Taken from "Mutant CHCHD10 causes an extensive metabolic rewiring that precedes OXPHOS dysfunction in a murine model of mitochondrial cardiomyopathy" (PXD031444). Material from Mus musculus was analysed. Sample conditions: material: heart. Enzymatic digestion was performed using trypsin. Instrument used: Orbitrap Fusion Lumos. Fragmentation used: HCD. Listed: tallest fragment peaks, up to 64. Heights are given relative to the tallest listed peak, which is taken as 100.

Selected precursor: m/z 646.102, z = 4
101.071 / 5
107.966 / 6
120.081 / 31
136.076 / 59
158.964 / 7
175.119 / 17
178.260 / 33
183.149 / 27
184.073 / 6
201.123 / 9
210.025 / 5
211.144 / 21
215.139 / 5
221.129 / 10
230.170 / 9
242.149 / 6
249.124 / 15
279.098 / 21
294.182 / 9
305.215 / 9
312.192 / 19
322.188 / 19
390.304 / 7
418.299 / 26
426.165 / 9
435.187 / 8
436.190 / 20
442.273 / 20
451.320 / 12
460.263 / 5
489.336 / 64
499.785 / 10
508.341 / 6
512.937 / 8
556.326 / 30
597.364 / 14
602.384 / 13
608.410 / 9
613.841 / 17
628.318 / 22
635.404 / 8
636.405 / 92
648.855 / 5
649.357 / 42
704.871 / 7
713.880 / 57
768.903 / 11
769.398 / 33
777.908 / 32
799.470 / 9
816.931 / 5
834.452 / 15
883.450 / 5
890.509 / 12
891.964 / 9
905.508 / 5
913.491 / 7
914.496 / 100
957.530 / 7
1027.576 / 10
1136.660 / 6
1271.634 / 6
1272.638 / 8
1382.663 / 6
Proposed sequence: [TMTpro]-LAFYDLQEADLDK[TMTpro]EFR
Confidence: 0.99
Molecular formula: C106[13C]14H183N23[15N]4O35
Explained intensity: 68%
Protein: 2-oxoglutarate dehydrogenase-like, mitochondrial (Ogdhl, B2RXT3)
Organism: Mus musculus
Neutral mass: 2580.379 Da
Annotation: b5 (914.496), b3 (636.405), b2 (489.336), imm. Y (136.076), y9^2+ (713.880), y8^2+ (649.357), y10-NH3^2+ (769.398), y10^2+ (777.908), imm. F (120.081), y6^2+ (556.326), b1 (418.299), int YD (279.098), y4^2+ (442.273), y2 (322.188), y7^2+ (613.841), y1 (175.119), y11^2+ (834.452), y10-H2O^2+ (768.903), b6 (1027.576), y5^2+ (499.785), b4 (799.470), tag ion (305.215), int FYD (426.165), y12^2+ (891.964), a3 (608.410), a1 (390.304), y9-H2O^2+ (704.871), int LQ (242.149), y12-NH3^2+ (883.450), imm. Q (101.071)